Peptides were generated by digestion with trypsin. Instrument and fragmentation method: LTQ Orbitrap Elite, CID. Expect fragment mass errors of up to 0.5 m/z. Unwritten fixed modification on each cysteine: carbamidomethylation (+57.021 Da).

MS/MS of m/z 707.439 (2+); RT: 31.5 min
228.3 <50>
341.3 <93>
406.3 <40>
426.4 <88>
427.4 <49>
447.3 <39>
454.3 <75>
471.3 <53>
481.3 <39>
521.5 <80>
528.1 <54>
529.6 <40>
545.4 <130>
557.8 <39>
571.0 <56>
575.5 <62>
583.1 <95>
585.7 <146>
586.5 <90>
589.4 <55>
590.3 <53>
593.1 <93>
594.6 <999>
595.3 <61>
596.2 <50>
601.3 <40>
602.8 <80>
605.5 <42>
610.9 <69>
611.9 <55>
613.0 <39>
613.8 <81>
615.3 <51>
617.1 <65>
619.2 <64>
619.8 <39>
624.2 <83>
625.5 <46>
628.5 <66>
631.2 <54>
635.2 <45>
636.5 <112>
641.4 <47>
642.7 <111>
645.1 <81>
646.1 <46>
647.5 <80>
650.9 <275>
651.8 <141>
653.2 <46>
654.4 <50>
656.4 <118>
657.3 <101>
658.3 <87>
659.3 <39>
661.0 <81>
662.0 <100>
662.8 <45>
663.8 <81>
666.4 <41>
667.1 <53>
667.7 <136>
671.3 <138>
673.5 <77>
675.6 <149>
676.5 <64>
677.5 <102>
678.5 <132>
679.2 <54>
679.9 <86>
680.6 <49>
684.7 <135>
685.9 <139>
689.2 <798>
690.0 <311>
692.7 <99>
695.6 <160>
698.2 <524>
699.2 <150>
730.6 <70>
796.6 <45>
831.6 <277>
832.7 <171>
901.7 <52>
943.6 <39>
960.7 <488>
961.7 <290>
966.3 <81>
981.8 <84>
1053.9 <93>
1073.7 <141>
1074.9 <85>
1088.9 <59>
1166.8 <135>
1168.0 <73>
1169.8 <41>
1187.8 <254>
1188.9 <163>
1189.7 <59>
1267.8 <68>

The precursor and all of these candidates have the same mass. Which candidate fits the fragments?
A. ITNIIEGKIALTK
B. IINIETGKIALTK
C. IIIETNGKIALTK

Best fit: B
b and y ions matched: 8 for A, 16 for B and 11 for C.

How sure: 99%
Peak labels:
545.4,y5+
673.5,y6+
730.6,y7+
831.6,y8+
960.7,y9+
1073.7,y10+
1187.8,y11+
594.6,y11++
341.3,b3+
454.3,b4+
1166.8,b11+
1267.8,b12+
943.6,y9-NH3+
1169.8,y11-H2O+
666.4,b6-H2O+
426.4,a4+
698.2,p-H2O++
832.7,y8+ iso1
961.7,y9+ iso1
1074.9,y10+ iso1
1168.0,b11+ iso1
1188.9,y11+ iso1